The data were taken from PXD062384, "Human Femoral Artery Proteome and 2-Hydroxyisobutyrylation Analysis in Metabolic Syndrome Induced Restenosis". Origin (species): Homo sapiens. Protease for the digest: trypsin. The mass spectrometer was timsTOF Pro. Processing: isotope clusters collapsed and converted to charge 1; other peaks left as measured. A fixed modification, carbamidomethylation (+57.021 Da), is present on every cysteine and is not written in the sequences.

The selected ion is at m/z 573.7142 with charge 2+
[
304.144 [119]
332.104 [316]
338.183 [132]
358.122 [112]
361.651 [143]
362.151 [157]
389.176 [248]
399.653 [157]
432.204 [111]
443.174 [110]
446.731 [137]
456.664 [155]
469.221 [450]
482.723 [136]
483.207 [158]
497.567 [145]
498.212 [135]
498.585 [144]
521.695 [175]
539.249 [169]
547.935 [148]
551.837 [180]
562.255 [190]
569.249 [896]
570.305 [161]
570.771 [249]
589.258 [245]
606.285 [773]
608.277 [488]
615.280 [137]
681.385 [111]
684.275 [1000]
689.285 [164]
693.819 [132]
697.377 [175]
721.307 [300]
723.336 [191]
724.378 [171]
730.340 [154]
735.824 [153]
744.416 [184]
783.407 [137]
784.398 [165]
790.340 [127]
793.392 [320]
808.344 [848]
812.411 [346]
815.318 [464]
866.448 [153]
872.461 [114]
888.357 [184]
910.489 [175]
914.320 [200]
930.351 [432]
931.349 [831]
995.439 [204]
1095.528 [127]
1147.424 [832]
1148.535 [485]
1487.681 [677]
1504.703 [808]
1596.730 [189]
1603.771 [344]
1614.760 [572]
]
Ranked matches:
  SEDMDAYCR, probability 99%
Modifications: only the fixed ones | Calculated monoisotopic mass: 1145.4118 Da | Explained intensity: 19% | Cleavages seen: 5 of 8 | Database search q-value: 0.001 | Precursor neutral mass: 1145.414 Da | Termini: one end was not made by the enzyme
Peak identities: 332.104 b3 | 399.653 y6-NH3²⁺ | 456.664 y7-H2O²⁺ | 498.212 y3 | 569.249 y4 | 684.275 y5 | 815.318 y6 | 930.351 y7